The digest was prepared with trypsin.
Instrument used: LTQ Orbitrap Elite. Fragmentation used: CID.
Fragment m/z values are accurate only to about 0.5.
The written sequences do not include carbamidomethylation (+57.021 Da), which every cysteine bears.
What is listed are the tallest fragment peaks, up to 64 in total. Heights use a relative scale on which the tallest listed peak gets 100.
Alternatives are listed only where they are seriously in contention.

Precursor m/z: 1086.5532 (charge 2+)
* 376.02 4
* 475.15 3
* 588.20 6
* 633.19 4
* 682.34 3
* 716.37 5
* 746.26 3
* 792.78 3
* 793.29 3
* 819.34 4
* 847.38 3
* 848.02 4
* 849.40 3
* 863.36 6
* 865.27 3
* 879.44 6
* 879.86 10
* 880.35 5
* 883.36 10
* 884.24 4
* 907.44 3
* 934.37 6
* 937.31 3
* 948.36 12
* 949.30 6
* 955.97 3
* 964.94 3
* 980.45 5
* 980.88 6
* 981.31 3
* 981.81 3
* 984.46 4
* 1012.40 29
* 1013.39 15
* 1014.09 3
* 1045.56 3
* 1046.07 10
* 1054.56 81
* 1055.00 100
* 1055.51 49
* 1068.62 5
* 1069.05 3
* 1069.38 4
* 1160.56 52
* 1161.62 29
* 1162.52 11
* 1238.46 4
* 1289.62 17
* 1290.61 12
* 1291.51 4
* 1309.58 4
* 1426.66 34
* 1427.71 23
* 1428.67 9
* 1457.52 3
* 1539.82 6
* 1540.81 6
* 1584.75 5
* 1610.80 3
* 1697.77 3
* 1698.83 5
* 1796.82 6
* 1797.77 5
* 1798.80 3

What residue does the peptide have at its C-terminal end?
That is lysine (K).

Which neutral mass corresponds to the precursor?
Computed: 2171.092 Da. Method: (m/z − 1.00728) × 2.

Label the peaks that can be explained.
376.02 y4+, 475.15 y5+, 588.20 y6+, 716.37 y8+, 863.36 y9+, 1160.56 y12+, 1289.62 y13+, 1426.66 y14+, 1539.82 y15+, 1610.80 y16+, 879.86 y17++, 980.45 y19++, 633.19 b6+, 746.26 b7+, 883.36 b8+, 1012.40 b9+, 1238.46 b11+, 1309.58 b12+, 1584.75 b15+, 1697.77 b16+, 1796.82 b17+, 1045.56 y11-H2O+, 865.27 b8-H2O+, 984.46 a9+, 884.24 b8+ 13C, 1013.39 b9+ 13C, 1161.62 y12+ 13C, 1290.61 y13+ 13C, 1427.71 y14+ 13C, 1540.81 y15+ 13C, 1797.77 b17+ 13C

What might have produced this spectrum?
VLSDM[Oxidation]AIHEPEAFGALVSAAK (confident)

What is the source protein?
Large ribosomal subunit protein bL20 (rplT, A0A154ILC1, Rhizobium leguminosarum), residues 94 to 114; number of other genes with the same peptide: 1.

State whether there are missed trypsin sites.
No.

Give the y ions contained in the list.
y4, y5, y6, y8, y9, y12, y13, y14, y15, y16, y17 and y19.

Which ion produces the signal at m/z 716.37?
The identity of the m/z 716.37 peak is y8+: the last 8 residues (GALVSAAK), charge 1+.